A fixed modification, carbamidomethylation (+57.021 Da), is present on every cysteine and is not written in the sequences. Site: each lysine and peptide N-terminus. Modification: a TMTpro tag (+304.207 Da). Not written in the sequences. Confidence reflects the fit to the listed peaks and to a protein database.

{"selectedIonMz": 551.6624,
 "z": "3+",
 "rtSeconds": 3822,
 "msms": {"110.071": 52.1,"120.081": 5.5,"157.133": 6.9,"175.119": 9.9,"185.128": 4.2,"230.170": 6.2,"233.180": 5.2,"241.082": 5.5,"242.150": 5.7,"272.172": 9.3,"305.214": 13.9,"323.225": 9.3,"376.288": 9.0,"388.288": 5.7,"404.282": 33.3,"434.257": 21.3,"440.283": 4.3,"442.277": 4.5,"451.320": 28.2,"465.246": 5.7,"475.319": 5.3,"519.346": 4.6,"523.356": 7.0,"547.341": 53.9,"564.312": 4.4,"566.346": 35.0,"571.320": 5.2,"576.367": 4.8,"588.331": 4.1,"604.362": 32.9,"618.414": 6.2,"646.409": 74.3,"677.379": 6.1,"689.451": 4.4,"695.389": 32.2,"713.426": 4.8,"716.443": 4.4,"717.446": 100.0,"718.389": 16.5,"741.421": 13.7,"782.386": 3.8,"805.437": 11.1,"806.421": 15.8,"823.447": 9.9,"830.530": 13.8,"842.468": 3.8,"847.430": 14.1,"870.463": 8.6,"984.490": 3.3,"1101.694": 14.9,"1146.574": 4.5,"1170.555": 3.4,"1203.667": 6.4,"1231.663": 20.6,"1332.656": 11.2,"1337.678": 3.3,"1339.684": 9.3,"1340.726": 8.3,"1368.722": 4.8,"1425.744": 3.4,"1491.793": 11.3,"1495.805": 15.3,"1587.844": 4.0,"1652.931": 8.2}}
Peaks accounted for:
157.133 → int. AL-CO
185.128 → int. AL
242.150 → int. LQ
305.214 → intact tag
434.257 → b1
451.320 → y1
519.346 → a2
547.341 → b2
566.346 → y2
618.414 → a3
646.409 → b3
677.379 → y3-H2O
689.451 → a4
695.389 → y3
717.446 → b4
805.437 → y4-H2O
806.421 → y4-NH3
823.447 → y4
830.530 → b5
Proposed sequence: ELVALQEDK
Conf.: 0.99
Mods: only the fixed ones | Molecular formula: C61[13C]14H127N13[15N]4O23 | Calculated monoisotopic mass: 1651.9642 Da | Error: +0.7 ppm | Backbone bonds with an ion: 8 of 8 | Source protein: Sarcolemmal membrane-associated protein (Slmap, P0C219) | Precursor neutral mass: 1651.965 Da
Further peaks fit a co-eluting peptide: LGEHEFEALM(ox)R/3 at m/z 551.29, with y1 175.119, b2 475.319, b3 604.362, b4 741.421, y6 782.386, b5 870.463, b7 1146.574

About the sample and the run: The specimen is from Rattus norvegicus. Sample details: material: hippocampus; time: aged (70 weeks old at start); tmt mix: ethanol gavage and water gavage rats; fraction: 21. Proteins were digested with trypsin. Spectra were acquired on Q Exactive HF.